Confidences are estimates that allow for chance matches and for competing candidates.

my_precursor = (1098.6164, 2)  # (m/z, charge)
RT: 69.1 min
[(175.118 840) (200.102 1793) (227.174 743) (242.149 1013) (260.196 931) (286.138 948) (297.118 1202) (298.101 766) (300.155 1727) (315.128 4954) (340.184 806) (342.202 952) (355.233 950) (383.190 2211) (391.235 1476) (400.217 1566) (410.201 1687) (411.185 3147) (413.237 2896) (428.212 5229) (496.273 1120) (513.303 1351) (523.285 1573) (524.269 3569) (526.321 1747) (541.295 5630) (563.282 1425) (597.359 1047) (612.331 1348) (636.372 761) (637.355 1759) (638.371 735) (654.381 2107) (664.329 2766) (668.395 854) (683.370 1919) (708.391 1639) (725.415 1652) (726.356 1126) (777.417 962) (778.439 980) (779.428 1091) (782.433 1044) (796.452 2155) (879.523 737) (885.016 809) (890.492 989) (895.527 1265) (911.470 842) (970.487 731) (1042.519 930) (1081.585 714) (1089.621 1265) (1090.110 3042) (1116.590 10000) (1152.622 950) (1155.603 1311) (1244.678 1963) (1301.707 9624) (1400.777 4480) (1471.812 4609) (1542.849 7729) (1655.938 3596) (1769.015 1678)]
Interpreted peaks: 260.20 (y2+), 391.24 (y3+), 563.28 (y5+), 664.33 (y6+), 777.42 (y7+), 890.49 (y8+), 1116.59 (y10+), 1244.68 (y11+), 1301.71 (y12+), 1400.78 (y13+), 1471.81 (y14+), 1542.85 (y15+), 1655.94 (y16+), 1769.02 (y17+), 885.02 (y17++), 200.10 (b2+), 315.13 (b3+), 428.21 (b4+), 541.30 (b5+), 654.38 (b6+), 725.42 (b7+), 796.45 (b8+), 895.53 (b9+), 297.12 (b3-H2O+), 298.10 (b3-NH3+), 410.20 (b4-H2O+), 411.19 (b4-NH3+), 523.29 (b5-H2O+), 524.27 (b5-NH3+), 636.37 (b6-H2O+), 637.36 (b6-NH3+), 708.39 (b7-NH3+), 778.44 (b8-H2O+), 779.43 (b8-NH3+), 400.22 (a4+), 513.30 (a5+), 1090.11 (precursor-NH3++), 227.17 (internal IL), 242.15 (internal AAV), 300.16 (internal ADI), 340.18 (internal PEL), 342.20 (internal DIL), 355.23 (internal IAAV), 413.24 (internal ADIL)
Proposed peptides:
- QADILIAAVGKPELITGDMIK: confident, 99%
Mods: none; Precursor mass error: -2.4 ppm; Share of listed intensity explained: 83%; Cleavages seen: 16 of 20; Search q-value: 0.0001; Protein: Bifunctional protein FolD (folD, Q2RIB4); Location: 201-221; Species: Moorella thermoacetica; Precursor neutral mass: 2195.218 Da; Order not fixed by the main ion series: Q1-A2, P12-E13, G17-D18, I20-K21

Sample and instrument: Taxon: Moorella thermoacetica ATCC 39073. Sample conditions: strain: ATCC 39073; material: spores; treatment: sporulation at 55 °C; medium: meat liver agar; extract: total spore protein extract. The digest was prepared with trypsin. Acquisition details: instrument Exactive Plus, fragmentation HCD.